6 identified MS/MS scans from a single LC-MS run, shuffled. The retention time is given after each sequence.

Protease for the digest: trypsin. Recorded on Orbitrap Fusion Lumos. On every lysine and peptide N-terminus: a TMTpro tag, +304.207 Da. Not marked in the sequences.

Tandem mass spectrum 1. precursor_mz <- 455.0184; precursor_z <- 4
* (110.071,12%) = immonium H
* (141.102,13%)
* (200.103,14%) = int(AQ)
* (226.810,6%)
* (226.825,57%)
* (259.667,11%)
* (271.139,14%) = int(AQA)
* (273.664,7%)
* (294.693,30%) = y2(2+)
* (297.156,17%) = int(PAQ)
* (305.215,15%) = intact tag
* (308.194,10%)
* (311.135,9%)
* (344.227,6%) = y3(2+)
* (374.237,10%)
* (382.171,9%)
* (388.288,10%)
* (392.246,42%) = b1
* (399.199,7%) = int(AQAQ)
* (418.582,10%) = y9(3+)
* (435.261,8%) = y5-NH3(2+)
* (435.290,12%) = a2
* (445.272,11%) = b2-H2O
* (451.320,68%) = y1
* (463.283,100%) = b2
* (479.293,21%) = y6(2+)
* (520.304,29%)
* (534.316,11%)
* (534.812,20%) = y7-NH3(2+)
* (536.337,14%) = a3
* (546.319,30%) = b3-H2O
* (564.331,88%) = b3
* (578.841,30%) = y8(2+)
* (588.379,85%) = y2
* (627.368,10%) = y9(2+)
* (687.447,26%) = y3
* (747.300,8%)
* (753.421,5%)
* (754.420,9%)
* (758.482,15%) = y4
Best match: SATPAQAQAVHK
Match probability: 0.99
Eluted at 38.3 min

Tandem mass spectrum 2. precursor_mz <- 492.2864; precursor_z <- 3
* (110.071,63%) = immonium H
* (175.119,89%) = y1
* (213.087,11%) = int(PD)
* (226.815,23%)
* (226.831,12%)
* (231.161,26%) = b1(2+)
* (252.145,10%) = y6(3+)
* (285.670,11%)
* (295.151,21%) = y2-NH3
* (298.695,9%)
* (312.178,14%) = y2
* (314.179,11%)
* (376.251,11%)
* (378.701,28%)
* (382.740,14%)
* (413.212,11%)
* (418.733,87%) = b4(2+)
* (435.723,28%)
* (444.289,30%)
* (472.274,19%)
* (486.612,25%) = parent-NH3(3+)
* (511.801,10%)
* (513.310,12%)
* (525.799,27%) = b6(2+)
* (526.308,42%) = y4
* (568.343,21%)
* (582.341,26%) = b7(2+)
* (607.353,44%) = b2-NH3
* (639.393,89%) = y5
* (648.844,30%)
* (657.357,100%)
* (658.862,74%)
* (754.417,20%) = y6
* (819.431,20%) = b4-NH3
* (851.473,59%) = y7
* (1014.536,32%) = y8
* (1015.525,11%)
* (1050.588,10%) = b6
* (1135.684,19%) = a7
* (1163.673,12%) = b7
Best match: RYPDLTLHR
Match probability: 0.99
Eluted at 47.5 min

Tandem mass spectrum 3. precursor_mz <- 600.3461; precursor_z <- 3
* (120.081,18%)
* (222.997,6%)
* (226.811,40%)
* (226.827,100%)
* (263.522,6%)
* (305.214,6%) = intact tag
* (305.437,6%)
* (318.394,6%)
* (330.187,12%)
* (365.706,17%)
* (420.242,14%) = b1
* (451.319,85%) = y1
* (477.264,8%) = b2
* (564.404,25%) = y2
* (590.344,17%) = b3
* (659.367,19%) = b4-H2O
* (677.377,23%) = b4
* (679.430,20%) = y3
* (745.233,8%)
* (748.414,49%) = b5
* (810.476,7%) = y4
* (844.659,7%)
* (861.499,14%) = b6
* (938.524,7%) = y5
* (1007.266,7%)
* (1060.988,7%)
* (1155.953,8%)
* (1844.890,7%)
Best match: DGISALQMDIK
Match probability: 0.99
Eluted at 77.1 min

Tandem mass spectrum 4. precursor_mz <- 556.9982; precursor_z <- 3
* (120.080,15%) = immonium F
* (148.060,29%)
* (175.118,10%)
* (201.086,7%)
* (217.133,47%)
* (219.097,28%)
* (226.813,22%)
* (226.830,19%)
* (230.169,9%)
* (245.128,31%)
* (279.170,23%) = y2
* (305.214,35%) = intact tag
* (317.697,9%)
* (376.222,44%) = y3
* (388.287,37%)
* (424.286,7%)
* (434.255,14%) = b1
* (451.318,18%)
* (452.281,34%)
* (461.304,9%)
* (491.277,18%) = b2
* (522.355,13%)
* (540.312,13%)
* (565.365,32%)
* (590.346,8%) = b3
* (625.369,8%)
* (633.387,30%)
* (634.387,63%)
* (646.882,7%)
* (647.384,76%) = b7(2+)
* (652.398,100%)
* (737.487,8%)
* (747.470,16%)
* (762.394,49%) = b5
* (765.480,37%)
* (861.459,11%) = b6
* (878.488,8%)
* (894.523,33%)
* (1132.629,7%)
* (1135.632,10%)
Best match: EGVGDVKPFL
Match probability: 0.99
Eluted at 79.1 min

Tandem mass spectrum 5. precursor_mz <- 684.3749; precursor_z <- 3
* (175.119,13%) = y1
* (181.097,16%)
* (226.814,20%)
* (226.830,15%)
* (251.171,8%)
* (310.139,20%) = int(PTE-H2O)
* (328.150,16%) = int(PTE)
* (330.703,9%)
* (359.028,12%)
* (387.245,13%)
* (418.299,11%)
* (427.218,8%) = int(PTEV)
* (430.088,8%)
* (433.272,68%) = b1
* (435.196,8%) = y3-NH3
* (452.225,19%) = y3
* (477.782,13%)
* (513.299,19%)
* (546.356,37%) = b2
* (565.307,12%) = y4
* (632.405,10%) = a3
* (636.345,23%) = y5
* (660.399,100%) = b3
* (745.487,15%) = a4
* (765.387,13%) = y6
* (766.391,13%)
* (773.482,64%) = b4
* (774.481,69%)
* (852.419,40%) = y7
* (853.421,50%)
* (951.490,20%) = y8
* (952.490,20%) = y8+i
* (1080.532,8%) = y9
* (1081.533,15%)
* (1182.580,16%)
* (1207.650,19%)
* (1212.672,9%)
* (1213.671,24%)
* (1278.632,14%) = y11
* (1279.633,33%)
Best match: QINLPTEVSEAIYNR
Match probability: 0.99
Eluted at 80.5 min

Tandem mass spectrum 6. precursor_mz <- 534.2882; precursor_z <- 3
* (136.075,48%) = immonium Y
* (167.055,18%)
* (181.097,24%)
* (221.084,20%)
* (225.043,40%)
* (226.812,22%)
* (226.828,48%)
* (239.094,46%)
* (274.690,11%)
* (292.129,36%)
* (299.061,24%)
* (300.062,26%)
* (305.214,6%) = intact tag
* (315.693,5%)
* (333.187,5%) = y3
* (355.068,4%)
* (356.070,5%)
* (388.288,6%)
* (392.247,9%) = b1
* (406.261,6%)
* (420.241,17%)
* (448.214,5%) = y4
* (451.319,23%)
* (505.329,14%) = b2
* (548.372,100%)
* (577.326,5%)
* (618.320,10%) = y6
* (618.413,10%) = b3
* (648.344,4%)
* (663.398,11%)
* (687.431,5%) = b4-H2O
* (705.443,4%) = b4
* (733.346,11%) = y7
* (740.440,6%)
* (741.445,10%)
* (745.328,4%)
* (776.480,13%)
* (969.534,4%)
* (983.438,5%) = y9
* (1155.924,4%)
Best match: SLLSYDGLDASR
Match probability: 0.99
Eluted at 69.9 min